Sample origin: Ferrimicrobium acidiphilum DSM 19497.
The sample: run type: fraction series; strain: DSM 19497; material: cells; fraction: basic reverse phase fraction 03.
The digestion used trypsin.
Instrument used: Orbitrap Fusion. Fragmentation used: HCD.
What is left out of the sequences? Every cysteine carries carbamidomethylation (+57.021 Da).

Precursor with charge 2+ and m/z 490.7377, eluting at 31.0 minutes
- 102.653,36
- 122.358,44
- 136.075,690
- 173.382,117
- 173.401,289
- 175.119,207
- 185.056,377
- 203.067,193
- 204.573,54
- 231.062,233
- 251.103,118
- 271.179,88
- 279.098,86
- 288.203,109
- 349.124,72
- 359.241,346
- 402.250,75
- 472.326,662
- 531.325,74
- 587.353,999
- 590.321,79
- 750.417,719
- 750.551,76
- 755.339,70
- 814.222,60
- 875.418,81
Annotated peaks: 175.119 y1 +R | 288.203 y2 +L | 359.241 y3 +A | 472.326 y4 +L | 587.353 y5 +D | 750.417 y6 +Y | 231.062 b2 +DD | 271.179 y2-NH3 | 203.067 a2 | 251.103 int DY-CO | 279.098 int DY | 136.075 Imm-Y
Putative IDs:
* DDYDLALR (99%)
Modifications: none
Error: -0.2 ppm
Backbone bonds with an ion: 6 of 7
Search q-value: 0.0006
Source protein: Transaldolase (tal, A0A0D8FYC5)
Location: 56-63
Organism: Ferrimicrobium acidiphilum
Order not shown by the fragments: none